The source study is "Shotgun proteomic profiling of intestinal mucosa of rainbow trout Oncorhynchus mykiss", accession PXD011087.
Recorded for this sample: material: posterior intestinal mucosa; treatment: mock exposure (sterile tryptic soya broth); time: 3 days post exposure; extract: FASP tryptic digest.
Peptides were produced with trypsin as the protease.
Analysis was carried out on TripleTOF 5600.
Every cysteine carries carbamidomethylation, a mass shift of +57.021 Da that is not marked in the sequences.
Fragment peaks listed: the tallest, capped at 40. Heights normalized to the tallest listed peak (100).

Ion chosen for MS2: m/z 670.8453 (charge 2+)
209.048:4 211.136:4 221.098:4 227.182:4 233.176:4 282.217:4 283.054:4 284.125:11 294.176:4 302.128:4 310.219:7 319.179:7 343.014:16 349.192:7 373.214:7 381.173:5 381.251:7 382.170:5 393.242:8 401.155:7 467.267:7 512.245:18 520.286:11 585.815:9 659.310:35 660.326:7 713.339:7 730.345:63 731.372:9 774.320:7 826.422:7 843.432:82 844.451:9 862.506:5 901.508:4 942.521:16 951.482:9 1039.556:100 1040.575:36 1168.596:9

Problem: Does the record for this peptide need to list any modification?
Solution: Nope.

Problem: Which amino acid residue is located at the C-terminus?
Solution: That is arginine (R).

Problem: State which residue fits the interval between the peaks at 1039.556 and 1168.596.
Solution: A difference of 129.040 is observed; it matches glutamate (E), residue mass 129.043.

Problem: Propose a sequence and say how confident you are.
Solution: ATEPVIAFYSSR 99%

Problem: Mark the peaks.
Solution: 284.13 b3-H2O, 381.17 b4-H2O, 381.25 int PVIA, 512.25 y4, 520.29 y9^2, 659.31 y5, 730.35 y6, 826.42 y7-NH3, 843.43 y7, 1039.56 y9, 1168.60 y10

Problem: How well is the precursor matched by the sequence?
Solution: The m/z calculates to 670.8459, so the error is -0.9 ppm.

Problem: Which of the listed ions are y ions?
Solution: y4, y5, y6, y7, y9 and y10.

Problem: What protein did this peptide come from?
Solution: Adenylate kinase isoenzyme 1 (LOC110523607, A0A060XBB9), residues 156 to 167.

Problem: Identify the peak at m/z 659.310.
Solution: The m/z 659.310 peak is y5, meaning the last 5 residues (FYSSR), charge 1+.